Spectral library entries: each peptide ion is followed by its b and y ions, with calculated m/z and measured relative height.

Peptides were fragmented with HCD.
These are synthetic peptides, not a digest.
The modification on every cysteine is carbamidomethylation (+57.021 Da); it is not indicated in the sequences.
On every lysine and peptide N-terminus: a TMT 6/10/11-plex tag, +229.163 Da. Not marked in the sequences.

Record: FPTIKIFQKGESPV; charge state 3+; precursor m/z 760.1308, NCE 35
1233.704|7 (y9);
1120.620|13 (y8);
1032.627|7 (b12^2);
989.111|7 (b11^2);
973.552|13 (y7);
951.577|87 (y13^2);
845.493|20 (y6);
795.985|13 (y10^2);
717.450|7 (b8^2);
688.423|13 (b4);
653.420|13 (b7^2);
579.886|20 (b6^2);
575.339|7 (b3);
523.344|33 (b5^2);
377.239|100 (b1);
302.171|7 (y3);
215.139|33 (y2)

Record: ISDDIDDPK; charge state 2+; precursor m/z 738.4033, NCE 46
1003.478|5 (b7);
931.493|1 (y6);
888.451|6 (b6);
816.466|1 (y5);
773.424|2 (b5);
660.340|40 (b4);
588.355|9 (y3);
545.313|22 (b3);
473.328|100 (y2);
430.286|8 (b2);
376.276|34 (y1);
343.254|23 (b1)

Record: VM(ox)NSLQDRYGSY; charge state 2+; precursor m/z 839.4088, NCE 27
1349.579|20 (y11);
1202.544|16 (y10);
1088.501|12 (y9);
1033.519|51 (b7);
1001.469|10 (y8);
918.492|13 (b6);
888.385|8 (y7);
790.433|17 (b5);
760.326|10 (y6);
748.872|20 (b11^2);
705.356|6 (b10^2);
677.349|13 (b4);
676.845|7 (b9^2);
645.299|100 (y5);
595.313|23 (b8^2);
590.317|7 (b3);
489.198|4 (y4);
476.274|10 (b2);
329.239|43 (b1);
326.135|3 (y3);
269.113|7 (y2);
182.081|6 (y1)

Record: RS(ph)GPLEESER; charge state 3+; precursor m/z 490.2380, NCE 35
916.437|47 (y8);
859.416|38 (y7);
762.363|26 (y6);
649.279|84 (y5);
647.798|20 (b9^2);
583.276|9 (b8^2);
539.760|25 (b7^2);
520.236|64 (y4);
475.239|39 (b6^2);
458.722|5 (y8^2);
430.211|10 (y7^2);
410.718|24 (b5^2);
391.194|46 (y3);
386.271|5 (b1);
354.176|6 (b4^2);
305.649|23 (b3^2);
304.162|9 (y2);
277.138|78 (b2^2);
193.639|39 (b1^2);
175.119|100 (y1)